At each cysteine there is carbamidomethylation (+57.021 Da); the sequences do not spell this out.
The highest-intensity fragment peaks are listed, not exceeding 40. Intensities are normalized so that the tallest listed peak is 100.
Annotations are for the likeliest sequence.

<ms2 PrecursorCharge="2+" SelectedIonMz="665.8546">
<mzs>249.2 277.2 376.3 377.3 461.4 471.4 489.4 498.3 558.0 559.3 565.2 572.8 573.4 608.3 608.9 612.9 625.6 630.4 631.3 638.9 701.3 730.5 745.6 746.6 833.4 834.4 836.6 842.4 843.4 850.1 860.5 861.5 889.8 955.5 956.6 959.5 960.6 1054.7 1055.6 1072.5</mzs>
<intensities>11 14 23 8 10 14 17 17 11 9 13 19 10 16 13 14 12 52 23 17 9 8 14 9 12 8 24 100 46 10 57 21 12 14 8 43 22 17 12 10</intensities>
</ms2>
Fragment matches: {"y8": 860.5, "y6": 630.4, "y9": 959.5, "y6 isotope": 631.3, "y9 isotope": 960.6, "y8 isotope": 861.5, "y11++": 572.8, "y12++": 608.3, "b5": 471.4, "y7": 745.6, "y5": 559.3, "b7": 701.3}
Best hit: DAGKVDDALASIR
Confidence: confident
PTMs: none
Cleavages seen: 7 of 12
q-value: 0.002
Observed mass: 1329.695 Da

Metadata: The peptides result from digestion with trypsin. MS/MS acquired on LTQ Orbitrap Velos. The fragment scans are low resolution (about ±0.5 m/z).